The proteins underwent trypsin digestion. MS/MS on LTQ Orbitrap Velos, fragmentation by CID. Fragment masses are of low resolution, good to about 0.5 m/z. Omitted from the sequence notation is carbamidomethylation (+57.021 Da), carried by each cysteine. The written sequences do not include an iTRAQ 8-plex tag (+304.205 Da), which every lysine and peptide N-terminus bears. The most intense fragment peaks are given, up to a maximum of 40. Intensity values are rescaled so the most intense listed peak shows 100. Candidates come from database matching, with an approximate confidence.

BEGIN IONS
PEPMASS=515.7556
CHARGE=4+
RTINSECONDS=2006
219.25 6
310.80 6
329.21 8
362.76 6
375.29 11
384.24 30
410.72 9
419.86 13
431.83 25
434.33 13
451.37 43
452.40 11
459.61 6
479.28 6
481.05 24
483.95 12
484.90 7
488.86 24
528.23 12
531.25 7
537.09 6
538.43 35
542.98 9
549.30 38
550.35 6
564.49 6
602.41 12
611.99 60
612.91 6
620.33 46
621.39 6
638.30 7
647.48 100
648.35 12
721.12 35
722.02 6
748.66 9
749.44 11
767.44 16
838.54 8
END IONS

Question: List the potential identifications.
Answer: EDAM[Oxidation]AM[Oxidation]VDHCLK
Posterior probability: 0.99

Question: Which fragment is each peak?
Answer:
362.76: y3++
384.24: b4++
419.86: b5++
434.33: b1
451.37: y1
452.40: y1 isotope
481.05: y9+++
488.86: y5++
531.25: b2-H2O
538.43: y6++
542.98: b7++ or y11+++
549.30: b2
550.35: b2 isotope
564.49: y2
602.41: b3-H2O
611.99: y7++
620.33: b3
621.39: b3 isotope
647.48: y8++
721.12: y9++
748.66: b10++
767.44: b4
838.54: b5

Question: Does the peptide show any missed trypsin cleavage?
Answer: No missed sites.

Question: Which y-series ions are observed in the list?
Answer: y1, y2, y3, y5, y6, y7, y8 and y9.